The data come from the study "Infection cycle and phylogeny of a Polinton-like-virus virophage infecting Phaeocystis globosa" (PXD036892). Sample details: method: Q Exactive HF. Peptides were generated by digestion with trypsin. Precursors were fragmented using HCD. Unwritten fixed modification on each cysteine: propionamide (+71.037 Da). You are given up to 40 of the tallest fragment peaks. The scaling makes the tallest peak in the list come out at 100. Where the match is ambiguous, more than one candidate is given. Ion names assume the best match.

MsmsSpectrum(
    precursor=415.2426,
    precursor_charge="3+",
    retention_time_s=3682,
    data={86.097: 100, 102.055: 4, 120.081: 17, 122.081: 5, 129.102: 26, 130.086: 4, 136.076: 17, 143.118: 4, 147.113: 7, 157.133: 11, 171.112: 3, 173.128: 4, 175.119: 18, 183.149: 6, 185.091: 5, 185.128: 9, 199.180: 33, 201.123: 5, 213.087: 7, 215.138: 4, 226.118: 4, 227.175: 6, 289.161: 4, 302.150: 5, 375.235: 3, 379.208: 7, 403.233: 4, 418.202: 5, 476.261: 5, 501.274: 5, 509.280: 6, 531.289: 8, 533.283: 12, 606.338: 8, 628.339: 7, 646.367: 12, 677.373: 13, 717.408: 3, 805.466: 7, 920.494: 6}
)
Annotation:
imm(L/I)	86.097
imm(F)	120.081
int(LG-CO)	143.118
int(LG)	171.112
y1	175.119
int(PD-CO)	185.091
a2	199.180
int(PD)	213.087
b2	227.175
y3	379.208
y7^2+	403.233
y9^2+	509.280
y5	606.338
y6	677.373
y7	805.466
y8	920.494
Candidate sequences:
1) LIPDKANLGFR (confidence 99%)
Elemental formula: C57H94N16O15
Theoretical neutral mass: 1242.7085 Da
Mass error: -2.0 ppm
Bond coverage: 7 of 10
Residues whose order the peaks leave open: N7-L8, G9-F10